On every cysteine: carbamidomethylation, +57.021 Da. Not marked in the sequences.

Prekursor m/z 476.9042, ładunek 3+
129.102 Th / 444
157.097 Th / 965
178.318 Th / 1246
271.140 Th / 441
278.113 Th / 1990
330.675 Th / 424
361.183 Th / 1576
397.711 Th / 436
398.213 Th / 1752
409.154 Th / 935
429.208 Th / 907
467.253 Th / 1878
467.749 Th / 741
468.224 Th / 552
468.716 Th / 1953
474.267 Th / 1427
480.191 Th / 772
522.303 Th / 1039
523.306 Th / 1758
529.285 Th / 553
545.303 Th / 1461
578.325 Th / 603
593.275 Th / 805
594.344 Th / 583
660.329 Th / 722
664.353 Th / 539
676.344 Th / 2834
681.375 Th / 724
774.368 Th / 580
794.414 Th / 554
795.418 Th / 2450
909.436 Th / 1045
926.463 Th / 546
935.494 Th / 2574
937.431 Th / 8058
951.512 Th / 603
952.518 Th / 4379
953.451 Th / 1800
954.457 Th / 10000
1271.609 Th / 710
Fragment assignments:
330.68,y6++
909.44,b9-H2O
1271.61,c12
Suggested sequence: AHFNDALSAAQQR (0.35); or AHFNDALTGAQQR (0.25)
More than one sequence is compatible with the scan.
Observed mass: 1427.691 Da

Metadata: The protease here was trypsin. Frag. method: EThcD.